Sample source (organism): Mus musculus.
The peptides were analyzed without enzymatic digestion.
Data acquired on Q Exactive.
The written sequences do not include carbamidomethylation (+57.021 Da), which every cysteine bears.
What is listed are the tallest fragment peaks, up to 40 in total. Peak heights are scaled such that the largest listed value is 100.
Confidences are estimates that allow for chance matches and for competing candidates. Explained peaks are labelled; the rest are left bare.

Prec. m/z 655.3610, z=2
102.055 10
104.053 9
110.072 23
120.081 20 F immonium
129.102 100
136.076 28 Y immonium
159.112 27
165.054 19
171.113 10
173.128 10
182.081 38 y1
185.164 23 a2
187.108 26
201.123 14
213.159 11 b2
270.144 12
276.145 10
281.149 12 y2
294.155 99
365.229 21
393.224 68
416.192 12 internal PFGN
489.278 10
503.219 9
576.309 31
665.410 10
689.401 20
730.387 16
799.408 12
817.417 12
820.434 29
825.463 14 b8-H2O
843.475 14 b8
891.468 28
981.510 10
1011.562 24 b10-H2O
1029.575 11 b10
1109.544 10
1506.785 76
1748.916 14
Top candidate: VLKPFGNSVSVY
Estimated probability: 90%
Theoretical neutral mass: 1308.7078 Da
Bonds covered: 4 of 11
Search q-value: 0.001
Protein's organism: Mus musculus
Looks chimeric with: LSSMAMISGLSGR, charge 2, m/z 655.33; its peaks: b2 201.123, y5 489.278, y6 576.309, y8 820.434, y9 891.468, y11 1109.544